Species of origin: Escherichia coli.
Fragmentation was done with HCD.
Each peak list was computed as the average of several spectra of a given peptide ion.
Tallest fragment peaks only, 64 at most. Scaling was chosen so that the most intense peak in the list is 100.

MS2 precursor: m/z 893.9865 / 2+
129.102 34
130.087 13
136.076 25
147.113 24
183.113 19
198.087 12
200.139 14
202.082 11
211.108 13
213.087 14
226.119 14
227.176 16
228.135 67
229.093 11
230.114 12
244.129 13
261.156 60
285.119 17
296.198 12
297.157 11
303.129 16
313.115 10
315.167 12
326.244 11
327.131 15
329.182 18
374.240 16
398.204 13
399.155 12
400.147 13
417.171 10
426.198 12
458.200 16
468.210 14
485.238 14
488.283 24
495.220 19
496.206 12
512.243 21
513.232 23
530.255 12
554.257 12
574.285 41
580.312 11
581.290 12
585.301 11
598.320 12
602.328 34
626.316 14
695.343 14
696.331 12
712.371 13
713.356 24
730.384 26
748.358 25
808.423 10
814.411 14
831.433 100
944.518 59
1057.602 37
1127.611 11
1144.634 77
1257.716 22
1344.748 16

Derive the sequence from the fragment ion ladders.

The neutral mass is 1785.958 Da for the 2+ precursor at m/z 893.9865.

y series, read from the C-terminus, starting from water plus a proton (19.018):
y1 147.113: +128.095 = K
y2 261.156: +114.043 = N
y3 374.240: +113.084 = L/I
y4 488.283: +114.043 = N
y5 602.328: +114.045 = N
y7 831.433: +229.105 = tentatively Q + T, order unknown
y8 944.518: +113.085 = L/I
y10 1144.634: +200.116 = tentatively L/I + S, or T + V, order unknown
y11 1257.716: +113.082 = L/I
y12 1344.748: +87.032 = S
Gap between the last y ion and the whole peptide (MH+): 442.22 = residues not identified by this step

b ions read from the N-terminal end; the starting point is a proton (1.007):
b2 228.135: +227.128 = tentatively A + R, or L/I + N, or Q + V, order unknown
b3 329.182: +101.047 = T
b5 530.255: +201.073 = tentatively N + S, order unknown

The complement of y 1344.748 lies 114.04 from b 329.182: N

Reading, N- to C-terminus: [227.128]TNSL[200.116]L[229.105]NNLNK (unresolved stretches are given as masses). Read L as L or I.

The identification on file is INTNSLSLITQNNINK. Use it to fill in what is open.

227.128: IN, 227.127 by calculation
200.116: SL, 200.116 by calculation
229.105: TQ, 229.106 by calculation
Its calculated mass is 1785.958 Da, and the precursor gives 1785.958.

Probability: 99%
Fragment assignments:
- 147.113: y1
- 261.156: y2
- 374.240: y3
- 488.283: y4
- 602.328: y5
- 831.433: y7
- 944.518: y8
- 1144.634: y10
- 1257.716: y11
- 1344.748: y12
- 228.135: b2
- 329.182: b3
- 530.255: b5
- 129.102: y1-H2O
- 130.087: y1-NH3
- 244.129: y2-NH3
- 585.301: y5-NH3
- 814.411: y7-NH3
- 1127.611: y10-NH3
- 211.108: b2-NH3
- 426.198: b4-NH3
- 512.243: b5-H2O
- 513.232: b5-NH3
- 626.316: b6-NH3
- 712.371: b7-H2O
- 200.139: a2
- 202.082: internal-NS
- 227.176: internal-LI
- 229.093: internal-NN
- 230.114: internal-TQ
- 285.119: internal-TNS-H2O
- 297.157: internal-NSL-H2O
- 303.129: internal-TNS
- 315.167: internal-NSL
- 417.171: internal-NTNS
- 458.200: internal-TQNN